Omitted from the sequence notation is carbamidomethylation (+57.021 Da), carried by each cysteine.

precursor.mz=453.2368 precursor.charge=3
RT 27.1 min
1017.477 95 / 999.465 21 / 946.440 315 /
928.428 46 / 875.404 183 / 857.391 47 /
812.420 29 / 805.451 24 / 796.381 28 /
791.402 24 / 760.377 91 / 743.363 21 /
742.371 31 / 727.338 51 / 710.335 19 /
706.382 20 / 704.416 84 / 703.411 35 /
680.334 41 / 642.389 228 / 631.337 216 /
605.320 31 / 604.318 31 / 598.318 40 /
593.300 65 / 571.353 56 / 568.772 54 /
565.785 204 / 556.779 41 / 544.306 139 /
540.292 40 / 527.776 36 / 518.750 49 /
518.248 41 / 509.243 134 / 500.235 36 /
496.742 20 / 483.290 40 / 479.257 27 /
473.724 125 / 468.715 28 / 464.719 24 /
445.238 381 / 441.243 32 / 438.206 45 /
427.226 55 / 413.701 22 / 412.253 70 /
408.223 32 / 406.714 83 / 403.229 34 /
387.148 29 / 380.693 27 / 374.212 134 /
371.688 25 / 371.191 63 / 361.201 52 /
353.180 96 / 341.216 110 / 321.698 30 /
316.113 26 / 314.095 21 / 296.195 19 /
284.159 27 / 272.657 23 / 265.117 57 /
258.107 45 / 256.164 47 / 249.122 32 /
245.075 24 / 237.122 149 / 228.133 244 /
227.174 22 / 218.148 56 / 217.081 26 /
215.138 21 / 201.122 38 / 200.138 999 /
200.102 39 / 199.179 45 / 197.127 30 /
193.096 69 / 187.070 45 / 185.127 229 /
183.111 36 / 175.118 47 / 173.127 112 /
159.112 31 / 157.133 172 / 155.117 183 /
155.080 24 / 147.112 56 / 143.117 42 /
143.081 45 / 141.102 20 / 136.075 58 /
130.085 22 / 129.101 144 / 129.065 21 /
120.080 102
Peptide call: not identified
Precursor neutral mass: 1356.689 Da

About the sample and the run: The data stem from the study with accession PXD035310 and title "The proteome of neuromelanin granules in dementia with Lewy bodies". Species: Homo sapiens. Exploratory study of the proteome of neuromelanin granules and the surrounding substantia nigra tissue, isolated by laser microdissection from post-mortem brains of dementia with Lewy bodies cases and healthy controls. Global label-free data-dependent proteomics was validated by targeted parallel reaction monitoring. Protein digestion was performed with trypsin. Note that the data were acquired on Orbitrap Fusion Lumos with HCD fragmentation.